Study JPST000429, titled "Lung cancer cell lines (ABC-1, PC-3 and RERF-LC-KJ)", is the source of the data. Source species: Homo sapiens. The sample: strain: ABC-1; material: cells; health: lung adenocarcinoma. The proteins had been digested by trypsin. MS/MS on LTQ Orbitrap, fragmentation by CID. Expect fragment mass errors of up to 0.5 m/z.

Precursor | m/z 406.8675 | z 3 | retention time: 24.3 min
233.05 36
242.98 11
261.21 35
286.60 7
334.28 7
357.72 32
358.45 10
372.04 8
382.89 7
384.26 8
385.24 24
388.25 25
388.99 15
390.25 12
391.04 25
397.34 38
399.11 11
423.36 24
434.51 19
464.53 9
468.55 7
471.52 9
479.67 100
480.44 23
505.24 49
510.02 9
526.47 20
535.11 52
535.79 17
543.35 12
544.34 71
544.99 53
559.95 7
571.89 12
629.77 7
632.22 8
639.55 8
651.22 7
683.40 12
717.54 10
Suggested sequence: MEINPEMLNK (highly likely)
Calculated mass: 1217.5784 Da | Explained intensity: 40% | Bond coverage: 3 of 9 | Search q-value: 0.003 | Species: Homo sapiens | Measured neutral mass: 1217.581 Da
Peaks accounted for:
233.05 36 a2
242.98 11 unassigned
261.21 35 y2
286.60 7 unassigned
334.28 7 unassigned
357.72 32 b6++
358.45 10 unassigned
372.04 8 unassigned
382.89 7 unassigned
384.26 8 unassigned
385.24 24 unassigned
388.25 25 unassigned
388.99 15 unassigned
390.25 12 unassigned
391.04 25 unassigned
397.34 38 unassigned
399.11 11 unassigned
423.36 24 y7++ or b7++
434.51 19 unassigned
464.53 9 unassigned
468.55 7 unassigned
471.52 9 unassigned
479.67 100 b8++ or y8++
480.44 23 unassigned
505.24 49 y4
510.02 9 unassigned
526.47 20 unassigned
535.11 52 unassigned
535.79 17 unassigned
543.35 12 unassigned
544.34 71 y9++
544.99 53 unassigned
559.95 7 unassigned
571.89 12 unassigned
629.77 7 unassigned
632.22 8 unassigned
639.55 8 unassigned
651.22 7 unassigned
683.40 12 unassigned
717.54 10 unassigned